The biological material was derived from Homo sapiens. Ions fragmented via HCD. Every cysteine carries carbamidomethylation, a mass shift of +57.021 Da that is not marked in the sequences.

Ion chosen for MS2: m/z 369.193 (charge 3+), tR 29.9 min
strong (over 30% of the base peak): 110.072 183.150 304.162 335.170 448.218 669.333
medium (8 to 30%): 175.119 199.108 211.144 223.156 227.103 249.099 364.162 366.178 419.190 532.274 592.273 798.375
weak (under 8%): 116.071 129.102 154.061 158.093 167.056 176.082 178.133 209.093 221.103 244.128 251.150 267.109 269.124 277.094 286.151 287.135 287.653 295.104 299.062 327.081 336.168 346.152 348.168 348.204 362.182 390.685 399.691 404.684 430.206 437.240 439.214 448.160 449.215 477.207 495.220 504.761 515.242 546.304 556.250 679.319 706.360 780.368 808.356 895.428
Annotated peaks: 175.12 is y1 +R | 304.16 is y2 +E | 419.19 is y3 +D | 532.27 is y4 +I | 669.33 is y5 +H | 335.17 is y5^2 | 798.38 is y6 +E | 399.69 is y6^2 | 895.43 is y7 +P | 448.22 is y7^2 | 504.76 is y8^2 +L | 211.14 is b2 +PL | 437.24 is b4 +PE | 287.65 is b5^2 +H | 158.09 is y1-17 | 286.15 is y2-18 | 287.14 is y2-17 | 515.24 is y4-17 | 780.37 is y6-18 | 390.69 is y6-18^2 | 439.21 is y7-18^2 | 183.15 is a2 | 199.11 is int. PE-28 | 209.09 is int. PE-18 | 223.16 is int. HI-28 | 227.10 is int. PE | 249.10 is int. EH-18 | 251.15 is int. HI | 267.11 is int. EH | 346.15 is int. PEH-18 | 364.16 is int. PEH | 366.18 is int. HID | 495.22 is int. EHID | 592.27 is int. PEHID | 110.07 is immonium H
Candidate: PLPEHIDER (secure)
Modified residues: none
Formula: C48H76N14O16
Share of listed intensity explained: 90%
Cleavages seen: 8 of 8
Source protein: Bifunctional methylenetetrahydrofolate dehydrogenase/cyclohydrolase, mitochondrial (MTHFD2, P13995)
Protein positions: 134-142
Organism: Homo sapiens
Observed mass: 1104.557 Da
Order taken from the database: none